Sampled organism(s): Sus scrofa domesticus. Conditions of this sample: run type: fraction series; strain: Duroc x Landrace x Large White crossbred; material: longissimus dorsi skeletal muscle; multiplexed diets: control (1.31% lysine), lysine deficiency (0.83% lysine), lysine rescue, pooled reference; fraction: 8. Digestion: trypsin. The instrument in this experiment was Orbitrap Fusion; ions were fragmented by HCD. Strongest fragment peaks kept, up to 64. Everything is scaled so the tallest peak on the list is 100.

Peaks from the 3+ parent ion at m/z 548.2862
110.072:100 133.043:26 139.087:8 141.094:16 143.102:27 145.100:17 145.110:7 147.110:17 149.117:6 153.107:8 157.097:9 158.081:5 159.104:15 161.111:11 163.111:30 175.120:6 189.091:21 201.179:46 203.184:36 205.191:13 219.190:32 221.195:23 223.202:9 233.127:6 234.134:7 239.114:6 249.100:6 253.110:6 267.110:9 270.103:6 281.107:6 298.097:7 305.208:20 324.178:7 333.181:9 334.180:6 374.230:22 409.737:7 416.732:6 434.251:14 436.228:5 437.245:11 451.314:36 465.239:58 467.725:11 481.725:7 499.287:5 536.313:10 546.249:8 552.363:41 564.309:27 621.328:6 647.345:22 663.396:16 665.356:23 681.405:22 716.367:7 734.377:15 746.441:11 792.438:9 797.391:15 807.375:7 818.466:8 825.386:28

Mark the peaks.
451.314 is y(1) +K[iTRAQ8plex], 552.363 is y(2) +T, 681.405 is y(3) +E, 818.466 is y(4) +H, 409.737 is y(4)^2, 465.239 is b(1) +[iTRAQ8plex]-C[Carbamidomethyl], 564.309 is b(2) +V, 665.356 is b(3) +T, 825.386 is b(4) +C[Carbamidomethyl], 481.725 is b(5)^2 +H, 546.249 is b(6)^2 +E, 663.396 is y(3)-H2O, 647.345 is b(3)-H2O, 807.375 is b(4)-H2O, 437.245 is a(1), 536.313 is a(2), 797.391 is a(4), 239.114 is internal HE-CO, 267.110 is internal HE, 270.103 is internal C[Carbamidomethyl]H-CO, 298.097 is internal C[Carbamidomethyl]H, 110.072 is Imm-H, 133.043 is Imm-C(cam)

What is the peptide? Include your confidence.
{"[iTRAQ8plex]-C[Carbamidomethyl]VTC[Carbamidomethyl]HETK[iTRAQ8plex]": "almost certain"}

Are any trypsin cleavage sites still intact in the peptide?
No missed cleavages.

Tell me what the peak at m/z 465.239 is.
m/z 465.239 = b(1); the first residue (C), charge 1+.

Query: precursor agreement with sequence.
The error is -3.7 ppm relative to the theoretical m/z of 548.2882.